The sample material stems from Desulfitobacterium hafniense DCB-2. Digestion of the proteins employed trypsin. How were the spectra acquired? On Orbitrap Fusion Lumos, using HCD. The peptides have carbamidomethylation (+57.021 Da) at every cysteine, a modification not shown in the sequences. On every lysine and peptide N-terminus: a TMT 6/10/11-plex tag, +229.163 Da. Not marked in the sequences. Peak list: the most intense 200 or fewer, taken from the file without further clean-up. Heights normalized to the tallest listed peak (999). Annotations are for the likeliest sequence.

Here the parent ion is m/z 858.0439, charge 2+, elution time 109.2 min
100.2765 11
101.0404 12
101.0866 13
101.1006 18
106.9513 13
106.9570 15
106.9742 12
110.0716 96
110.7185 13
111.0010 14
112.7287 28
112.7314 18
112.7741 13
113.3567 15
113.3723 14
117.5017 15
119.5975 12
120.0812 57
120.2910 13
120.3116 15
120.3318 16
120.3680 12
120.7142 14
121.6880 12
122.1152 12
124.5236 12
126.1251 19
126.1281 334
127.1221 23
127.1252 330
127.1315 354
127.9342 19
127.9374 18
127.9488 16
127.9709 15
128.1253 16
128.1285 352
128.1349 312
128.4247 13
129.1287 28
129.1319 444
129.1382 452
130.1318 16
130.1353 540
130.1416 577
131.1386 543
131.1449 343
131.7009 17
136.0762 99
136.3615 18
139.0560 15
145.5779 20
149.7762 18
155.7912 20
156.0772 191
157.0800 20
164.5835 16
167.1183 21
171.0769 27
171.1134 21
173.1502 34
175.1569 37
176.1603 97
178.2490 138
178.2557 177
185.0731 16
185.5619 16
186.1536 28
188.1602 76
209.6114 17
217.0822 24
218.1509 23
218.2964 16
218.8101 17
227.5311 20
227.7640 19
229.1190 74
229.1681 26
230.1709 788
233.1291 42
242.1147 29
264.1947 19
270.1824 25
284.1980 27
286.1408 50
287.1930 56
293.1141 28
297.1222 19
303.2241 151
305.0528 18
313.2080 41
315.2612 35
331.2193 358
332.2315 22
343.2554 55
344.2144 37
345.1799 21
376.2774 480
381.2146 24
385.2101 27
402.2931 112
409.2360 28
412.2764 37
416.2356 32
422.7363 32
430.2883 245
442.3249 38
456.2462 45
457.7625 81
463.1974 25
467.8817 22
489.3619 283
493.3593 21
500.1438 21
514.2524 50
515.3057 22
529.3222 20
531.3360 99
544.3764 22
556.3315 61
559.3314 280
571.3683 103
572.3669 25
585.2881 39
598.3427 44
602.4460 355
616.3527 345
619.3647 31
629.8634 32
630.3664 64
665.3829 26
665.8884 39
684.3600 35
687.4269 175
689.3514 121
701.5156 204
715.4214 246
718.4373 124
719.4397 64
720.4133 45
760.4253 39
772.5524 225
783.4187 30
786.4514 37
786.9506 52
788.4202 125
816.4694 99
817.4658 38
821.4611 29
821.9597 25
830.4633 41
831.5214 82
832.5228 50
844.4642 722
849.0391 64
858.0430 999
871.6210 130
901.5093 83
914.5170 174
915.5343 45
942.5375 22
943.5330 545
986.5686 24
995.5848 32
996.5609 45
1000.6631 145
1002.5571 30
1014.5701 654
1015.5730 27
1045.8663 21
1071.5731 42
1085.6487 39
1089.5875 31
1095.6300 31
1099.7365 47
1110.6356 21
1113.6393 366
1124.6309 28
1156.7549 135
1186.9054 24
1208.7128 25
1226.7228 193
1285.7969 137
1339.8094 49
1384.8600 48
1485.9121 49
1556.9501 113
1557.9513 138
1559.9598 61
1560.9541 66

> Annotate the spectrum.
858.0430 precursor^2, 230.1709 tag ion, 844.4642 b6, 1014.5701 b8, 130.1416 reporter ion, 943.5330 b7, 131.1386 reporter ion, 130.1353 reporter ion, 376.2774 y1, 129.1382 reporter ion, 129.1319 reporter ion, 1113.6393 b9, 331.2193 b1, 602.4460 y3, 127.1315 reporter ion, 128.1285 reporter ion, 616.3527 b4, 131.1449 reporter ion, 126.1281 reporter ion, 127.1252 reporter ion, 128.1349 reporter ion, 489.3619 y2, 559.3314 b3, 715.4214 b5, 430.2883 b2, 772.5524 y5, 701.5156 y4, 1226.7228 b10, 687.4269 a5, 303.2241 a1, 1000.6631 y7, 1285.7969 y10, 1156.7549 y9, 871.6210 y6, 402.2931 a2, 816.4694 a6, 531.3360 a3, 229.1190 internal VE, 849.0391 precursor-H2O^2, 286.1408 internal VEG, 1339.8094 b11, 1384.8600 y11, 1099.7365 y8, 915.5343 a7, 996.5609 b8-H2O, 598.3427 b4-H2O, 1085.6487 a9, 817.4658 a6 13C, 412.2764 b2-H2O, 1095.6300 b9-H2O, 129.1287 reporter ion, 385.2101 internal VEGV, 1015.5730 b8 13C, 284.1980 internal AVL, 270.1824 internal VAV, 1208.7128 b10-H2O, 127.1221 reporter ion, 171.1134 internal VA, 126.1251 reporter ion, 130.1318 reporter ion, 128.1253 reporter ion

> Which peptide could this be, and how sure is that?
TVEGVEVAVLLK 0.99

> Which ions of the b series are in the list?
b1, b2, b3, b4, b5, b6, b7, b8, b9, b10 and b11.